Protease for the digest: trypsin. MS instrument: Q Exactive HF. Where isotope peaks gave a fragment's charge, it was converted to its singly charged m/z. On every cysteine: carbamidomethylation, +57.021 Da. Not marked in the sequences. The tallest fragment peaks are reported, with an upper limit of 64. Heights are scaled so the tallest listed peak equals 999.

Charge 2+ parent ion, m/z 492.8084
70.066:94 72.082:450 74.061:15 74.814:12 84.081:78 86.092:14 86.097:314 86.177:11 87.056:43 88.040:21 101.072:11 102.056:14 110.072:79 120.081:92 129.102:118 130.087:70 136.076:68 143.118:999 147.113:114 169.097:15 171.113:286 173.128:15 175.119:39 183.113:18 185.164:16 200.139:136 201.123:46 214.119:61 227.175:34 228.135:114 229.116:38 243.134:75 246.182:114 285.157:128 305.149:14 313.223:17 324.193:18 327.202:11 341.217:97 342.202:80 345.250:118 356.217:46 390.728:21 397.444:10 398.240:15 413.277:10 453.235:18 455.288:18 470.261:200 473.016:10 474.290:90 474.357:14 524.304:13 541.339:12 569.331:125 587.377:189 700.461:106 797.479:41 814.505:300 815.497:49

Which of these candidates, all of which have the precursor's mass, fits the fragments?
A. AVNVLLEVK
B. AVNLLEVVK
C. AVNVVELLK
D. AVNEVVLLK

B fits best.

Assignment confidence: 99%
Annotation: 143.118: a2 | 72.082: Imm-V | 86.097: Imm-L/I | 814.505: y7 | 171.113: b2 | 470.261: int. NLLE | 587.377: y5 | 200.139: int. NL-CO | 285.157: b3 | 129.102: y1-H2O | 345.250: y3 | 147.113: y1 | 228.135: int. NL | 246.182: y2 | 700.461: y6 | 341.217: int. NLL | 474.290: y4 | 342.202: int. LEV | 84.081: Imm-K-NH3 | 243.134: int. LE | 130.087: y1-NH3 | 214.119: int. VN | 356.217: int. LLE | 201.123: int. EV-CO | 87.056: Imm-N | 797.479: y7-NH3 | 229.116: int. EV | 227.175: int. LL | 324.193: int. LEV-H2O | 455.288: int. LLEV | 398.240: b4 | 102.056: Imm-E | 327.202: int. VNL